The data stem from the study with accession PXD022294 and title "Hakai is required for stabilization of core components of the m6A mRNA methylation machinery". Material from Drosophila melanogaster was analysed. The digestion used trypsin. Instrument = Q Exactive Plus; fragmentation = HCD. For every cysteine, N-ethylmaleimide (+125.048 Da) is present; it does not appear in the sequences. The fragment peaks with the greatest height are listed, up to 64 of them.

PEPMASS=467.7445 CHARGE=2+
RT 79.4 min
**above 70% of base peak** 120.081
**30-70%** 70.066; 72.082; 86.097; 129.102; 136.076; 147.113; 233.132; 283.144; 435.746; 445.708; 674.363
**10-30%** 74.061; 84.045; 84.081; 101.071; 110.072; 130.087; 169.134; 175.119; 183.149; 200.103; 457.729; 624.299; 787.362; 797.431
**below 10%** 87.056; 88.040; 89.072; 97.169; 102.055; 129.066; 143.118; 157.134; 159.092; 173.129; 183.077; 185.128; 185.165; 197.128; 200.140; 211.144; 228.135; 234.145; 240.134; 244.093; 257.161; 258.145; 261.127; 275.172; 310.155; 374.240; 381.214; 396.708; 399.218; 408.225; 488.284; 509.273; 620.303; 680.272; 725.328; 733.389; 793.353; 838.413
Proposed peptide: M(ox)IWNVQK
How sure: 99%
Modified residues: oxidation on M1
Monoisotopic mass: 933.4742 Da
Bonds covered: 5 of 6
Neutral mass: 933.474 Da
Order taken from the database: M1-I2
Peak labels: {"imm V": 72.082, "imm Q-17": 84.045, "imm K-17": 84.081, "imm L/I": 86.097, "imm N": 87.056, "imm Q": 101.071, "y1-18": 129.102, "y1-17": 130.087, "y1": 147.113, "imm W": 159.092, "b2-64": 197.128, "a2": 233.132, "y2-18": 257.161, "y2-17": 258.145, "b2": 261.127, "y2": 275.172, "y3": 374.240, "precursor-64^2": 435.746, "y4": 488.284, "y5": 674.363}
Probable second peptide in the scan: FYDQFSK/2 at m/z 467.72, with y2 234.145, y3 381.214, y4 509.273, y5 624.299, y6 787.362